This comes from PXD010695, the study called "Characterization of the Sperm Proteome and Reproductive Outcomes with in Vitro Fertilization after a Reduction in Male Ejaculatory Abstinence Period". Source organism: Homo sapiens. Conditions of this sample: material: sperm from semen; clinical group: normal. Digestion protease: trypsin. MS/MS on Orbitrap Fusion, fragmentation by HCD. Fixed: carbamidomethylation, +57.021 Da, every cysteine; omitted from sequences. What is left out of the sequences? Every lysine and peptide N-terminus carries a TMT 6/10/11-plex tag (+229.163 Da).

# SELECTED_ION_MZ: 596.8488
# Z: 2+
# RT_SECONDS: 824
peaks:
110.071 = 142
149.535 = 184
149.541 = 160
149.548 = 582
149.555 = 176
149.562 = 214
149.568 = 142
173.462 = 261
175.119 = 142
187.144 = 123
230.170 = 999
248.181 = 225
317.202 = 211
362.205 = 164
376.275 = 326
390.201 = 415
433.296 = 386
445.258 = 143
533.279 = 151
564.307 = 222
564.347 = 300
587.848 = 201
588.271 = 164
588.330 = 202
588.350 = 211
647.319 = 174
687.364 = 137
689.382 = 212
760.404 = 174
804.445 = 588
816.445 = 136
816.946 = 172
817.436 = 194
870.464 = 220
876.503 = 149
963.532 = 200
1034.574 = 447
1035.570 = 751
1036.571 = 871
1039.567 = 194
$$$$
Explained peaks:
230.17	cleaved tag
317.20	b1
376.28	y1
433.30	y2
533.28	b3
587.85	precursor-H2O 2+
588.35	precursor-H2O 2+ isotope
647.32	b4
760.40	b5
876.50	y6
Putative IDs:
  SSENIGK (secure, 99%)
Calculated monoisotopic mass: 1191.6865 Da
Precursor error: -2.9 ppm
Intensity explained: 27%
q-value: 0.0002
Source protein: Testis-expressed protein 11 (TEX11, Q8IYF3)
Protein positions: 367-373
Species: Homo sapiens
Observed mass: 1191.683 Da
Order taken from the database: S2-E3